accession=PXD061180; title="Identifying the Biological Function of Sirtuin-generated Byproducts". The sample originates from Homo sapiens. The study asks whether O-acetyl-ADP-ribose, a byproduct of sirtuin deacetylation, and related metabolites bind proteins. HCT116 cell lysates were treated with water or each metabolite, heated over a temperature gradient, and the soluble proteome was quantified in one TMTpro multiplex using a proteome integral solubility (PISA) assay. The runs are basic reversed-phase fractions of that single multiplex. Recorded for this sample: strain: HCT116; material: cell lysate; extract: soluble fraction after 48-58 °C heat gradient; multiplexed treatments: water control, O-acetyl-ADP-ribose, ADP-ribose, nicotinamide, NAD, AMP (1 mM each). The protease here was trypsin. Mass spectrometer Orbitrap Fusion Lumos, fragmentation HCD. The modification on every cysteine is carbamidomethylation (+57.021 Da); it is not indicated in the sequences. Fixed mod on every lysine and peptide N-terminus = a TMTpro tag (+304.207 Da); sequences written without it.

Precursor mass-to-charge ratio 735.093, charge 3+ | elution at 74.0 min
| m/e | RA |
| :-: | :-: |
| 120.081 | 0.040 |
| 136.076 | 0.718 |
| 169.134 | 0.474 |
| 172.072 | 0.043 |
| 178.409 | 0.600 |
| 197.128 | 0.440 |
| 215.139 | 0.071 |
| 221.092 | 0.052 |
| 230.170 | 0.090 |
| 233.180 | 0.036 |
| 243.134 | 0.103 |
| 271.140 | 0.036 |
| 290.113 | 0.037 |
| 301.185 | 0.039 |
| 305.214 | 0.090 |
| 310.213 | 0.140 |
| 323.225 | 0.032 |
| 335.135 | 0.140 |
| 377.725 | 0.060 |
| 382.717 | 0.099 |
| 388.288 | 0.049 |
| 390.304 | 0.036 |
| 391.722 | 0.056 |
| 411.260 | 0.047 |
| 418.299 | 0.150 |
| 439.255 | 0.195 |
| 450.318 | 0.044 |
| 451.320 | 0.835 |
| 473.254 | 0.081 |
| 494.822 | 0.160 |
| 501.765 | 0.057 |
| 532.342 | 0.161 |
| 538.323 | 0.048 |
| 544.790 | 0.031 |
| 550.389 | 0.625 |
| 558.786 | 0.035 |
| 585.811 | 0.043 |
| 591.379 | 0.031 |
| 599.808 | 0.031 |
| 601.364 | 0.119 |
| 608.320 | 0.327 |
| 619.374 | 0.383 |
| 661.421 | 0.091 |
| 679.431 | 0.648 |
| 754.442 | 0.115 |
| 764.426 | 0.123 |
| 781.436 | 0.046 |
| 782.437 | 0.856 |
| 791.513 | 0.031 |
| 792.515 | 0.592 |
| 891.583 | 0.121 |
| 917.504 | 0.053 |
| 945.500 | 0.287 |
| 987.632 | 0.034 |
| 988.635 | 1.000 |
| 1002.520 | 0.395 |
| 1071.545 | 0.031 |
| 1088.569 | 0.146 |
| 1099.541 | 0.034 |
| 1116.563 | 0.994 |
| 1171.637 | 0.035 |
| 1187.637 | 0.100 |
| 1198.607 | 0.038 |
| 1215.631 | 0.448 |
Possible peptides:
* LNSYYGNVPVIEVK - confident, 99%
PTMs: only the fixed ones; Formula: C90[13C]14H165N19[15N]4O28; Protein: Putative pre-mRNA-splicing factor ATP-dependent RNA helicase DHX32 (DHX32, Q7L7V1); Residues: 225-238; Organism: Homo sapiens
Fragment assignments: immonium Y (136.076), int(VP-CO) (169.134), int(GN) (172.072), int(VP) (197.128), int(IE-CO) (215.139), int(YG) (221.092), int(IE) (243.134), int(GNV) (271.140), whole tag (305.214), int(PVI) (310.213), int(YGN) (335.135), a1 (390.304), b1 (418.299), int(PVIE) (439.255), y1 (451.320), y6²⁺ (494.822), b2 (532.342), int(PVIEV) (538.323), y2 (550.389), a3 (591.379), b3-H2O (601.364), b3 (619.374), y3-H2O (661.421), y3 (679.431), a4 (754.442), b4-H2O (764.426), b4 (782.437), y4 (792.515), y5 (891.583), a5 (917.504), b5 (945.500), y6 (988.635), b6 (1002.520), a7 (1088.569), b7-NH3 (1099.541), b7 (1116.563), a8 (1187.637), b8-NH3 (1198.607), b8 (1215.631)